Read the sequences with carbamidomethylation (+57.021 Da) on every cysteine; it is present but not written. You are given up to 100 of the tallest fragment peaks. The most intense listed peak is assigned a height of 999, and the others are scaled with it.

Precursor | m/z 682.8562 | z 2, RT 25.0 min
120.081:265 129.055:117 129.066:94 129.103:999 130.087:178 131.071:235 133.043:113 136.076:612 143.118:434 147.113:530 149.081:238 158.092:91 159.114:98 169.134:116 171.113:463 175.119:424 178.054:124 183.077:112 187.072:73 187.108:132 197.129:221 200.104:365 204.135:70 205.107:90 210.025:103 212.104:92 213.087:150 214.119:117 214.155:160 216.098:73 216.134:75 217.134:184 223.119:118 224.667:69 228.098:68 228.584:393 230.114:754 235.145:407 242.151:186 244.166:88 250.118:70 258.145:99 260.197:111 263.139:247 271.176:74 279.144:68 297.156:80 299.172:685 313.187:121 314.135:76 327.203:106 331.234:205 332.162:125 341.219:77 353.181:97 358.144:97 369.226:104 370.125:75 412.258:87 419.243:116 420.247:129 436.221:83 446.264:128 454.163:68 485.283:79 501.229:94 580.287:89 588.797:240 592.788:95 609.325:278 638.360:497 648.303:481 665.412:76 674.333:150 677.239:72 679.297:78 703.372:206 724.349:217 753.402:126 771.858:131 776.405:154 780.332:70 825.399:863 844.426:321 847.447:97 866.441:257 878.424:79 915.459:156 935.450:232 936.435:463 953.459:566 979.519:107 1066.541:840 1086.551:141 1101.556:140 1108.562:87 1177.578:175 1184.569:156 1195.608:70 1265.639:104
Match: VAQLQTDYDALK, high, 99%
Mods: none; Precursor error: -0.4 ppm; Share of listed intensity explained: 42%; Source protein: Centrosomal protein of 135 kDa (CEP135, Q66GS9); Observed mass: 1363.698 Da; Order not fixed by the main ion series: none
Explained peaks:
mz,ion
129.103,y1-H2O
130.087,y1-NH3
136.076,Y immonium
143.118,a2
147.113,y1
171.113,b2
260.197,y2
271.176,a3
299.172,b3
313.187,AQL internal
331.234,y3
412.258,b4
446.264,y4
588.797,y10-H2O(2+)
609.325,y5
724.349,y6
825.399,y7
935.450,y8-H2O
936.435,y8-NH3
953.459,y8
1066.541,y9
1177.578,y10-NH3
1265.639,y11
Further peaks fit a co-eluting peptide: QEELYSELQAR, charge 2, m/z 683.34; its peaks: y1 175.119, y6 703.372, y7 866.441, y8 979.519, y9 1108.562

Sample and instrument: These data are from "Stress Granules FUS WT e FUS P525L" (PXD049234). The sample analysed here came from Homo sapiens. The study characterises the protein content of stress granules in a neural human cell model carrying wild-type FUS or the ALS-linked FUS P525L mutant. Stress granules induced by arsenite were immunoprecipitated through GFP-tagged G3BP1, with beads-only controls, in triplicate. The sample: material: stress granule immunoprecipitate; genotype: FUS wild type; treatment: anti-GFP pull-down (GFP-G3BP1); stress: sodium arsenite 0.5 mM. Enzymatic digestion was performed using trypsin. The spectra come from Orbitrap Exploris 480, and fragmentation was by HCD.